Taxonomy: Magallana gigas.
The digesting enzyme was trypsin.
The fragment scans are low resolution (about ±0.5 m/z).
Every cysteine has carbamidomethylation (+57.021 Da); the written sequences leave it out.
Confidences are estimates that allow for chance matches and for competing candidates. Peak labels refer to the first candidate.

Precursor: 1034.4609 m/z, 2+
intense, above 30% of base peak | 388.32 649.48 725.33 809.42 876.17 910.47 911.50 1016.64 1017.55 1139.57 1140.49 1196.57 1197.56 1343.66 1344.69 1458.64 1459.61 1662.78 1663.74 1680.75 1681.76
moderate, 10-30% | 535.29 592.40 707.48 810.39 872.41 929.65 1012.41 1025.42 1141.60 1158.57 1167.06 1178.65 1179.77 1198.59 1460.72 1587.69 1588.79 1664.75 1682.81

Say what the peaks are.
- 388.32: y(4)
- 535.29: y(5) +F
- 592.40: y(6) +G
- 649.48: y(7) +G
- 809.42: y(8) +C
- 910.47: y(9) +T
- 1139.57: y(11) +TQ
- 1196.57: y(12) +G
- 1343.66: y(13) +F
- 1458.64: y(14) +D
- 1587.69: y(15) +E
- 876.17: y(16)^2 +Y
- 725.33: b(6)
- 872.41: b(7) +F
- 929.65: b(8) +G
- 1158.57: b(10) +TQ
- 1680.75: b(15)
- 1178.65: y(12)-H2O
- 707.48: b(6)-H2O
- 1012.41: b(9)-H2O
- 1662.78: b(15)-H2O
- 1025.42: precursor-H2O^2
- 810.39: y(8)+i
- 911.50: y(9)+i
- 1140.49: y(11)+i
- 1179.77: y(12)-H2O+i
- 1197.56: y(12)+i
- 1344.69: y(13)+i
- 1459.61: y(14)+i
- 1588.79: y(15)+i
- 1663.74: b(15)-H2O+i
- 1681.76: b(15)+i

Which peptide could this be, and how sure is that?
- FGIYEDFGTQTCGGFPGSK, probability 0.99

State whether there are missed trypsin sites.
Zero missed sites.

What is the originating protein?
Alpha-galactosidase (CGI_10019827, K1QE94), residues 116 to 134; it is shared, with other genes numbering 2.